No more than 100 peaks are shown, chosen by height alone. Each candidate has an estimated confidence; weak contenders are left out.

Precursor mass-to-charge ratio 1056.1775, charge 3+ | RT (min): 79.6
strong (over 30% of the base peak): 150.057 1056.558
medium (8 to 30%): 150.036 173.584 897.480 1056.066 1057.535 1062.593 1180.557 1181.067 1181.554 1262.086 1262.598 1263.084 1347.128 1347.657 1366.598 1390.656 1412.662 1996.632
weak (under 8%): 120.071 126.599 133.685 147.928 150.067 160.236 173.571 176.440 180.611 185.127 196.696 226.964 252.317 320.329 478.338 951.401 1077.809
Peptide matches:
#1 IATTSGLYGTN(+0.98)LMEHTEIDHWLEFSATK - unlikely
Ion assignments: y20++ (1180.557), y21++ (1262.086), y23++ (1347.128), y24++ (1390.656), b2+ (185.127), y20++ iso1 (1181.067), y21++ iso1 (1262.598)

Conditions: Biological source: Mus musculus. The study compares the lacrimal gland proteome of a mouse model of Sjögren's disease and aqueous-deficient dry eye with wild-type control mice. Lacrimal glands from 38-week-old male NOD-derived NOR/LtJ mice and age- and sex-matched BALB/c controls were analysed by label-free quantitative proteomics. Recorded for this sample: material: lacrimal gland; strain: BALB/c; health: healthy control; time: 38 weeks of age; extract: urea lysate, S-Trap tryptic digest. The peptides come from proteins digested with trypsin. The mass spectrometer used was Orbitrap Fusion ETD, with HCD as the fragmentation method.